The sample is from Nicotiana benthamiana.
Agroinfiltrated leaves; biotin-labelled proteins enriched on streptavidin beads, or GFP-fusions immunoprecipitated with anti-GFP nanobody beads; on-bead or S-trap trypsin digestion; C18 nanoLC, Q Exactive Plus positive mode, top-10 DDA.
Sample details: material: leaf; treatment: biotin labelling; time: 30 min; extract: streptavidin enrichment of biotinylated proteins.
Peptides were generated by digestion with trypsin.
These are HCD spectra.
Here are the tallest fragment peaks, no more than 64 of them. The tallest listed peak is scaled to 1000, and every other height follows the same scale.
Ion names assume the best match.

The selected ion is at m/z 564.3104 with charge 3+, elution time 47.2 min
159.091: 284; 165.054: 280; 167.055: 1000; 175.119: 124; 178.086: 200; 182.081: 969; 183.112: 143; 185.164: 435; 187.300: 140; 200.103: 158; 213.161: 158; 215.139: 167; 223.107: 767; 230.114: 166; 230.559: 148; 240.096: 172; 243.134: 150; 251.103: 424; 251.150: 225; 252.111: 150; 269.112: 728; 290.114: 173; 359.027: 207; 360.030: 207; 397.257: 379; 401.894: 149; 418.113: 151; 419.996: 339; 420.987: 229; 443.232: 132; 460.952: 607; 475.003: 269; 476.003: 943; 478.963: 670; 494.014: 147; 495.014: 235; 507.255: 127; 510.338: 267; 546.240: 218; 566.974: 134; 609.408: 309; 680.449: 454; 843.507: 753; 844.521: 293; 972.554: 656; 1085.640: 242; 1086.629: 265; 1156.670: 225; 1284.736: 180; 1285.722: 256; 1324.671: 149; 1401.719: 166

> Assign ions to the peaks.
internal GAA = 200.103 | a2 = 223.107 | b2 = 251.103 | b3-18 = 290.114 | y3 = 397.257 | y4 = 510.338 | y5 = 609.408 | y6 = 680.449 | y7 = 843.507 | y8 = 972.554 | y9 = 1085.640 | y10 = 1156.670 | y12 = 1284.736

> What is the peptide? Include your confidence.
YSGVGAAIEYAVLHLK
Confidence: 0.99

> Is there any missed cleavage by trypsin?
No.